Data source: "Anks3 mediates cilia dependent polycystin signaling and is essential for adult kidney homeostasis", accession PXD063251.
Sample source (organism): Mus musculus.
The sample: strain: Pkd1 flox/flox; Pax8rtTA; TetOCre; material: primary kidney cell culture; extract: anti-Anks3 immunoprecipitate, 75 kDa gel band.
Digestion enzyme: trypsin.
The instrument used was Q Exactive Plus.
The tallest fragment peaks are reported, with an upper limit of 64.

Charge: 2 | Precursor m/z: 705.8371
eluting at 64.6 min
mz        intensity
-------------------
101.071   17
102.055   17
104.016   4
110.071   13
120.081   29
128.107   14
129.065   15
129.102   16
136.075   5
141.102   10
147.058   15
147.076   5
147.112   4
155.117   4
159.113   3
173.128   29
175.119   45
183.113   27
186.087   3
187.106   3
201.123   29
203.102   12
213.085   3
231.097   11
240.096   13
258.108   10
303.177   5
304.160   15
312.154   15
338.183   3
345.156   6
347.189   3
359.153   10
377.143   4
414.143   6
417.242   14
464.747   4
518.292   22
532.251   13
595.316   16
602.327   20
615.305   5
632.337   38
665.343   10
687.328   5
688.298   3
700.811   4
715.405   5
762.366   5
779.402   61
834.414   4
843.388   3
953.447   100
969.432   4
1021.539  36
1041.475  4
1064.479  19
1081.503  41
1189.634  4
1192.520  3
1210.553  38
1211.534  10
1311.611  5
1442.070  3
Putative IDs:
  VTEQC[Propionamide]FNTLER (prob. 0.90)
Modifications: propionamide on C5; Monoisotopic mass: 1409.6609 Da; Precursor mass error: -0.9 ppm; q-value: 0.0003; From protein: Integrator complex subunit 10 (Ints10, Q8K2A7); Location: 118-128; Order not shown by the fragments: none
Matched peaks: 101.071 -> imm. Q | 102.055 -> imm. E | 120.081 -> imm. F | 173.128 -> a2 | 175.119 -> y1 | 183.113 -> b2-18 | 201.123 -> b2 | 203.102 -> internal-TE-28 | 213.085 -> internal-TE-18 | 231.097 -> internal-TE | 240.096 -> internal-EQ-18 | 258.108 -> internal-EQ | 304.160 -> y2 | 312.154 -> b3-18 | 359.153 -> internal-TEQ | 417.242 -> y3 | 518.292 -> y4 | 532.251 -> y8-18^2 | 615.305 -> y5-17 | 632.337 -> y5 | 762.366 -> y6-17 | 779.402 -> y6 | 953.447 -> y7 | 1064.479 -> y8-17 | 1081.503 -> y8 | 1192.520 -> y9-18 | 1210.553 -> y9 | 1311.611 -> y10